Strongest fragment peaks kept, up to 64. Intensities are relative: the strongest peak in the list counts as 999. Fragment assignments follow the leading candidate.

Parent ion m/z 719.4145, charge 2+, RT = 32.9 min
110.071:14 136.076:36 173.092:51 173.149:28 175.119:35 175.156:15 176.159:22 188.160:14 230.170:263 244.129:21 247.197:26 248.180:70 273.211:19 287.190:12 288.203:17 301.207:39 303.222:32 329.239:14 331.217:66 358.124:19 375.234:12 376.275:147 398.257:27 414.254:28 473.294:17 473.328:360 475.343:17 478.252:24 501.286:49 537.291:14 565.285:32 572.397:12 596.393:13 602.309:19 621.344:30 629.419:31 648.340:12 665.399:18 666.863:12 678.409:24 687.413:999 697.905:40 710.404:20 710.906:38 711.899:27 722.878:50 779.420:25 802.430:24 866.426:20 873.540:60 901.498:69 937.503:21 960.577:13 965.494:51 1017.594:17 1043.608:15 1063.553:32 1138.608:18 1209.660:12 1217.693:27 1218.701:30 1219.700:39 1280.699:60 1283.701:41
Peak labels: 376.275 = y1 | 473.328 = y2 | 572.397 = y3 | 629.419 = y4 | 873.540 = y6 | 960.577 = y7 | 331.217 = b1 | 478.252 = b2 | 565.285 = b3 | 866.426 = b6 | 965.494 = b7 | 1043.608 = y8-CH4SO | 414.254 = b2-CH4SO | 501.286 = b3-CH4SO | 802.430 = b6-CH4SO | 901.498 = b7-CH4SO | 303.222 = a1 | 537.291 = a3 | 937.503 = a7 | 687.413 = prec-CH4SO^2 | 710.404 = prec-H2O^2 | 230.170 = intact tag
Match: (+229.16)-TM(+15.99)SPFGVPK(+229.16) 99%
Calculated monoisotopic mass: 1436.8103 Da
Precursor error: +2.9 ppm
Matched intensity: 68%
Bond coverage: 7 of 8
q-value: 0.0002
Order not fixed by the main ion series: P4-F5

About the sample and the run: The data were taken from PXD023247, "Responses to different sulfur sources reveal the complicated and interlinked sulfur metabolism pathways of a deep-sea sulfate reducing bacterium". This sample is of Oceanidesulfovibrio marinus origin. Sample details: run type: fraction series; strain: CS1; material: cells. The proteins were cleaved with trypsin. The instrument in this experiment was Q Exactive Plus; ions were fragmented by HCD.